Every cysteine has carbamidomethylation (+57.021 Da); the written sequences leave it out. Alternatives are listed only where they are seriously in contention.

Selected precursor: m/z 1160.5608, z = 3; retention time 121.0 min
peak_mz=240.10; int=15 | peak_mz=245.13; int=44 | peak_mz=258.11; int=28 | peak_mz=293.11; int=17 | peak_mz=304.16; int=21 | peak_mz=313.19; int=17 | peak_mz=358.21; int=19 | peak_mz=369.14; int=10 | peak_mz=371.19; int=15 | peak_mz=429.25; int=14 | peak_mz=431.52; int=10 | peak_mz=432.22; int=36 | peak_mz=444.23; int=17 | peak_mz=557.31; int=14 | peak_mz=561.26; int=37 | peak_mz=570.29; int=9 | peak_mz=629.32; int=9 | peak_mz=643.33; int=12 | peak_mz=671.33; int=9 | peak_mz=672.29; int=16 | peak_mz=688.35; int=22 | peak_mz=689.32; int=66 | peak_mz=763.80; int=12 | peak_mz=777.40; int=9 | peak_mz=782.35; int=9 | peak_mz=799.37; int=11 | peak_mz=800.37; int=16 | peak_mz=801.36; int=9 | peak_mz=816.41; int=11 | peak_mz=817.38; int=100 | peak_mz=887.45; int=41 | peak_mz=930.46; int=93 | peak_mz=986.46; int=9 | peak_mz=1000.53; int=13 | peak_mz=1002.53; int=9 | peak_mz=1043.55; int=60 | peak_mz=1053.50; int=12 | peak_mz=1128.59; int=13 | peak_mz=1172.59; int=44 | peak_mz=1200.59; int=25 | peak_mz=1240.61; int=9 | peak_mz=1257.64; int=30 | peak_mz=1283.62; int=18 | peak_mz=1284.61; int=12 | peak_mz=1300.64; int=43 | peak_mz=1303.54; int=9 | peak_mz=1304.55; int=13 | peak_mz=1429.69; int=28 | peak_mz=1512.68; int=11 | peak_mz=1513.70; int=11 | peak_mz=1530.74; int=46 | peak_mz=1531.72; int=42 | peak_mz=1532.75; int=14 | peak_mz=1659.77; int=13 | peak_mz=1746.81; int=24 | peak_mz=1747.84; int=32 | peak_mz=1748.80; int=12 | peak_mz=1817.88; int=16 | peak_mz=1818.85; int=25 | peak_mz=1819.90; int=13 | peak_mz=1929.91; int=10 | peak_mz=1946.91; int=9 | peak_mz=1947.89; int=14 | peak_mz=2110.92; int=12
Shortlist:
1) MIIAQMQALQELYEASETEQELLQQEQER 0.99
Mods: none | Calculated mass: 3478.6596 Da | Precursor mass error: +0.3 ppm | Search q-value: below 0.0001 | Protein's organism: Ovis aries | Stretches of unproven order: M1-I2, L12-Y13, E14-A15, E28-R29
Marked peaks: y2 at 304.16 | y3 at 432.22 | y4 at 561.26 | y5 at 689.32 | y6 at 817.38 | y7 at 930.46 | y8 at 1043.55 | y9 at 1172.59 | y10 at 1300.64 | y11 at 1429.69 | y12 at 1530.74 | y13 at 1659.77 | y14 at 1746.81 | y16 at 1946.91 | b2 at 245.13 | b3 at 358.21 | b4 at 429.25 | b5 at 557.31 | b6 at 688.35 | b7 at 816.41 | b8 at 887.45 | b9 at 1000.53 | b10 at 1128.59 | b11 at 1257.64 | y5-NH3 at 672.29 | y10-NH3 at 1283.62 | y12-NH3 at 1513.70 | b6-NH3 at 671.33 | b11-NH3 at 1240.61 | int. QE-H2O at 240.10 | int. QE at 258.11 | int. YE at 293.11 | int. IAQ at 313.19 | int. LQE at 371.19 | int. IAQM at 444.23

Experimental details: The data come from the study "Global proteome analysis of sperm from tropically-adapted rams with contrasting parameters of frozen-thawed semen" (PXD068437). organism=Ovis aries. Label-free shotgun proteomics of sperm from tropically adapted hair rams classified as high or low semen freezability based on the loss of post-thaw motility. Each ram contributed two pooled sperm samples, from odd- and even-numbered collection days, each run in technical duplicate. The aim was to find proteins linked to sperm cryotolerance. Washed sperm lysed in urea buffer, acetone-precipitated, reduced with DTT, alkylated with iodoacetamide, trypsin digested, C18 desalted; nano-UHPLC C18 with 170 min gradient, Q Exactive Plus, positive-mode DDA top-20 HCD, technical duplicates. The sample: strain: hair sheep. Protease used: trypsin. Acquisition was done on Q Exactive Plus.